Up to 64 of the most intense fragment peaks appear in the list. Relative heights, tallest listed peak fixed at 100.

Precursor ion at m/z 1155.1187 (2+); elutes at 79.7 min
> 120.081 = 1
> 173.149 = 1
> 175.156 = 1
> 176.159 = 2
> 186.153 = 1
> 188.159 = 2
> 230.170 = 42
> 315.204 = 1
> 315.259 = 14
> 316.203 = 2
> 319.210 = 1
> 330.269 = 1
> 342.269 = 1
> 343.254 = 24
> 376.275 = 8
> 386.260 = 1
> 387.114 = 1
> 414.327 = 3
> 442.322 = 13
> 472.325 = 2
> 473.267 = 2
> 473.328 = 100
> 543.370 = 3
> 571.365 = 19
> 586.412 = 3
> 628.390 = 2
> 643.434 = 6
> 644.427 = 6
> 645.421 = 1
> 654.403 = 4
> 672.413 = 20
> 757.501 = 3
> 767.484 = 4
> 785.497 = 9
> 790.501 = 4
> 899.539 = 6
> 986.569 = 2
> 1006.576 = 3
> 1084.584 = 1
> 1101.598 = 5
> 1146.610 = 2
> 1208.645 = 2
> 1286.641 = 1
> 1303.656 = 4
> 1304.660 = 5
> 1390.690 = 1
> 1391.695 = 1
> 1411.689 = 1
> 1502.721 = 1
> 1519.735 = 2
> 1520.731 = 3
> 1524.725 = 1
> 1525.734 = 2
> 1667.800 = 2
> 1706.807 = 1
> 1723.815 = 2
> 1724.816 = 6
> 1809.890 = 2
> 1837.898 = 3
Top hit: (+229.16)-IVETINSDSDSEFGIPK(+229.16) - 99%
Modified residues: a TMT 6/10/11-plex tag on the N-terminus and a TMT 6/10/11-plex tag on K17 | Share of listed intensity explained: 87% | Source protein: DNA topoisomerase 2-beta (Top2b, Q64511) | Residues: 1503-1519 | Measured neutral mass: 2308.223 Da | Residues the ladder does not order: S9-D10
Annotated peaks:
y(1)+: 376.28
y(2)+: 473.33
y(3)+: 586.41
y(4)+: 643.43
y(5)+: 790.50
y(7)+: 1006.58
y(9)+: 1208.65
y(12)+: 1524.73
b(1)+: 343.25
b(2)+: 442.32
b(3)+: 571.37
b(4)+: 672.41
b(5)+: 785.50
b(6)+: 899.54
b(7)+: 986.57
b(8)+: 1101.60
b(10)+: 1303.66
b(11)+: 1390.69
b(12)+: 1519.74
b(14)+: 1723.82
b(4)-H2O+: 654.40
b(5)-H2O+: 767.48
b(10)-NH3+: 1286.64
b(14)-NH3+: 1706.81
a(1)+: 315.26
a(2)+: 414.33
a(3)+: 543.37
a(5)+: 757.50
precursor-NH3++: 1146.61
immonium F: 120.08
intact tag: 230.17
b(10)+ M+1: 1304.66
b(11)+ M+1: 1391.70
b(12)+ M+1: 1520.73

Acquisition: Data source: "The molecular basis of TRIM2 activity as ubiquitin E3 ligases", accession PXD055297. The study covers Homo sapiens and Mus musculus. Experimental condition: method: TMT isobaric labelling, high pH reversed-phase fractionation, nanoLC-MS/MS DDA; fraction: fraction 11. Enzyme: trypsin. Fragmented using HCD.